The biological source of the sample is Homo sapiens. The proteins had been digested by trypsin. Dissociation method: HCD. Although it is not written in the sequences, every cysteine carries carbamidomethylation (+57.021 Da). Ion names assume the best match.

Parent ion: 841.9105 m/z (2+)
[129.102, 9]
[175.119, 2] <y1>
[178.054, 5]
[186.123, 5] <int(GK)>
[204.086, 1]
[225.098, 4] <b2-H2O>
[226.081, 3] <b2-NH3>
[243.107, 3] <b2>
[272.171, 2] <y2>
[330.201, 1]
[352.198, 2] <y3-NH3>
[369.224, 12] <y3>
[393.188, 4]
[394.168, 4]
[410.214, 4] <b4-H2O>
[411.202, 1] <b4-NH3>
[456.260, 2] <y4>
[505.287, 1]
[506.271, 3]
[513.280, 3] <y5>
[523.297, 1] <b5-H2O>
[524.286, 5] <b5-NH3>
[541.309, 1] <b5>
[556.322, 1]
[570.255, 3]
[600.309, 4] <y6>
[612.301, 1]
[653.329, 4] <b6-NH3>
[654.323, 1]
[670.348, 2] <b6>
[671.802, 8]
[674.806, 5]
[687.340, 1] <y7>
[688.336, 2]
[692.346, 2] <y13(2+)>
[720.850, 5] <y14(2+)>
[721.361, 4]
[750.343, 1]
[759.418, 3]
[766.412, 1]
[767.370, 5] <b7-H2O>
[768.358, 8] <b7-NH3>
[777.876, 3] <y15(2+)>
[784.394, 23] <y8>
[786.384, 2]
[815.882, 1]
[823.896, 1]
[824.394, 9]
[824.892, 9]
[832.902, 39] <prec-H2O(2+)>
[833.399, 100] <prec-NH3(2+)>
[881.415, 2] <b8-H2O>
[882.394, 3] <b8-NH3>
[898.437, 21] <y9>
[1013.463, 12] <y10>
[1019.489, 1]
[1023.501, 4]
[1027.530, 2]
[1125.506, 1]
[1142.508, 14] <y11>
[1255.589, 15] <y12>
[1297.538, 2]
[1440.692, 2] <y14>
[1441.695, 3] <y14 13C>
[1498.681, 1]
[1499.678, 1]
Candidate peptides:
  QNGKLEDNPSSGSPPR	99%
Formula: C68H111N23O27
Precursor mass error: +2.7 ppm
Matched intensity: 78%
Backbone bonds with an ion: 15 of 15
Organism: Homo sapiens
Neutral mass: 1681.806 Da
Residues whose order the peaks leave open: none